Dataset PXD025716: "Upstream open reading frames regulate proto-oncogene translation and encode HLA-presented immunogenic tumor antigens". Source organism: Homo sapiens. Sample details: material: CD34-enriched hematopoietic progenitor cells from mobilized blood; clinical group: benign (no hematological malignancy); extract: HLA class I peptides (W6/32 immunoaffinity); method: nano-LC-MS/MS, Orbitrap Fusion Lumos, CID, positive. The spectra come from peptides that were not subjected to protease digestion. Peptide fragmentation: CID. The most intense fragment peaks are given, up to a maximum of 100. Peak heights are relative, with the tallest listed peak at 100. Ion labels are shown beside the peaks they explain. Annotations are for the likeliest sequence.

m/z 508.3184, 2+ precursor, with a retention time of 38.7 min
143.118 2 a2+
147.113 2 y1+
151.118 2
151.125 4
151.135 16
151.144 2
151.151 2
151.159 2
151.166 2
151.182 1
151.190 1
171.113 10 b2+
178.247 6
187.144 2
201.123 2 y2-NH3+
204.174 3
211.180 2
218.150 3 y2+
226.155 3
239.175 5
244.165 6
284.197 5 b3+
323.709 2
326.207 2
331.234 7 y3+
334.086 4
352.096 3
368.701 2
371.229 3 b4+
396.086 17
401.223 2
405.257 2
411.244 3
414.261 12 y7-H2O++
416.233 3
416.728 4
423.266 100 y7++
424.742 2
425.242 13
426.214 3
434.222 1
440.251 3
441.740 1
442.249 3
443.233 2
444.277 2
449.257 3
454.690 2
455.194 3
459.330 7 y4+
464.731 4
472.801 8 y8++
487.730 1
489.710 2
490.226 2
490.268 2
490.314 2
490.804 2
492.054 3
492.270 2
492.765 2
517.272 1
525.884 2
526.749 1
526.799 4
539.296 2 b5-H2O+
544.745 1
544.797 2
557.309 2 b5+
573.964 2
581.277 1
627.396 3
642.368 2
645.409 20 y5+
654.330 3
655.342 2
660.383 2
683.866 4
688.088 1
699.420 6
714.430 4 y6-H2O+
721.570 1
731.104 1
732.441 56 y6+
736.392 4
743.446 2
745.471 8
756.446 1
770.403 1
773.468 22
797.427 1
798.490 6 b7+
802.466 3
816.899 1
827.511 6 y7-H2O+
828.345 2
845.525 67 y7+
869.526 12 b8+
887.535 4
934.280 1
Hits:
1. AVLSWKLAK (confidence 99%)
Modifications: none | Molecular formula: C49H82N12O11 | Theoretical neutral mass: 1014.6226 Da | Intensity explained: 57% | Cleavages seen: 8 of 8 | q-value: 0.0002